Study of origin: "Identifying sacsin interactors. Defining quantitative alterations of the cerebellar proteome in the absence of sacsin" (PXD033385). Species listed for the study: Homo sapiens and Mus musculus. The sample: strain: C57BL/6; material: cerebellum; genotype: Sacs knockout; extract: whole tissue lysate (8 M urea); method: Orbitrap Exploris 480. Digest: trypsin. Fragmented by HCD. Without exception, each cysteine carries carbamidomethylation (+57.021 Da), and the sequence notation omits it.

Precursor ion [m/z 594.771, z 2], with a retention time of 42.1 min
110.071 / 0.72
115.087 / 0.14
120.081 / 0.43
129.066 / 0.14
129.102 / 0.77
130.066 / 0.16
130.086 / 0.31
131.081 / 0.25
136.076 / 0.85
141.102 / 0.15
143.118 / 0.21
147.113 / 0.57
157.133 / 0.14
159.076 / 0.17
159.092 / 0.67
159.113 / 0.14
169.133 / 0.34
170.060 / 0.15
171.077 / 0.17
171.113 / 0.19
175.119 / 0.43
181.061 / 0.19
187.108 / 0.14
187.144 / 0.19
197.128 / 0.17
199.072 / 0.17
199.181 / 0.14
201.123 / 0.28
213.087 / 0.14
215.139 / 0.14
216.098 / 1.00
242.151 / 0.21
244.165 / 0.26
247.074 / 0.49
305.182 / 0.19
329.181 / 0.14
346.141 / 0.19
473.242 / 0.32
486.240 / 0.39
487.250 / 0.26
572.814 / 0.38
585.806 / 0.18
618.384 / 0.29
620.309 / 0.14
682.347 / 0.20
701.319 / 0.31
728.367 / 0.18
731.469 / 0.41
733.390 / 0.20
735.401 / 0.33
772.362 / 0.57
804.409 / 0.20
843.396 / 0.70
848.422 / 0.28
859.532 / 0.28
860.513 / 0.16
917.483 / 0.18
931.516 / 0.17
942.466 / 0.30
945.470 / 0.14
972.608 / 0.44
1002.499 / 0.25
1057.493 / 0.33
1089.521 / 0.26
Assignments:
136.08	Imm-Y
843.40	y7
772.36	y6
247.07	b2
175.12	y1
120.08	Imm-F
1057.49	y9
701.32	y5
942.47	y8
242.15	int(VAA)
346.14	b3
329.18	int(VAAS)
Best hit: MDVAASEFYR
Conf.: 99%
Mods: none
Formula: C52H77N13O17S
Intensity explained: 26%
Cleavages seen: 6 of 9
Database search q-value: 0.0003
Precursor neutral mass: 1187.527 Da
Termini: one end was not made by the enzyme